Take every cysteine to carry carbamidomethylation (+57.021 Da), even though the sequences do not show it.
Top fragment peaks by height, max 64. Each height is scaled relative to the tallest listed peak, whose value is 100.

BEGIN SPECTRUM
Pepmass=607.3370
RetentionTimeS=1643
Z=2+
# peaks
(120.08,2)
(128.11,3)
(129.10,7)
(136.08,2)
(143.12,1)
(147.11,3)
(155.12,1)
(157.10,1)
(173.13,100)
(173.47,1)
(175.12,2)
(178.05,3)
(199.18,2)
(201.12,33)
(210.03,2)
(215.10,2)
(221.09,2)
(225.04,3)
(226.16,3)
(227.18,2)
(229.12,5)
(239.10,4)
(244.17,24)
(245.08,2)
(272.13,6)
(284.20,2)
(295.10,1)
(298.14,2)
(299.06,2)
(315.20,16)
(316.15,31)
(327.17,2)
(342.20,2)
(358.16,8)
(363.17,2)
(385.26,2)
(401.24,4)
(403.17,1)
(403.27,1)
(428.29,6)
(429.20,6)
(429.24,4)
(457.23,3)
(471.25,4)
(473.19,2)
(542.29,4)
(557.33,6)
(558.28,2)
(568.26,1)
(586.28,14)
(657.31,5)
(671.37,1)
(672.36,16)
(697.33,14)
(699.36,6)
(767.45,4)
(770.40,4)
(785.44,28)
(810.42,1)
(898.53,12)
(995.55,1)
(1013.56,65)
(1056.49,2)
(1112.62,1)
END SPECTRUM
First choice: TVDIIDEIAPK
Reliability: almost certain, 99%
Modifications: none | Calculated monoisotopic mass: 1212.6602 Da | Mass error: -0.6 ppm | Share of listed intensity explained: 78% | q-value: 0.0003 | Precursor neutral mass: 1212.659 Da
Interpreted peaks:
mz,ion
129.10,y1-H2O
147.11,y1
173.13,a2
199.18,int(II-CO)
201.12,b2
215.10,int(VD)
226.16,y2-H2O
227.18,int(II)
229.12,int(DI)
244.17,y2
245.08,int(DE)
298.14,b3-H2O
315.20,y3
316.15,b3
342.20,int(DII)
358.16,int(IDE)
401.24,a4
428.29,y4
429.20,int(DEIA)
429.24,b4
457.23,int(DIID)
471.25,int(IIDE)
557.33,y5
672.36,y6
785.44,y7
898.53,y8
995.55,y9-H2O
1013.56,y9
1112.62,y10

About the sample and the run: The specimen is from Candidatus Kuenenia stuttgartensis. The sample: run type: fraction series; strain: CSTR1; material: cell extract; extract: size exclusion fraction F3 (0.5 mL); fraction: F3. enzyme=trypsin. Mass spectrometer Orbitrap Fusion, fragmentation HCD.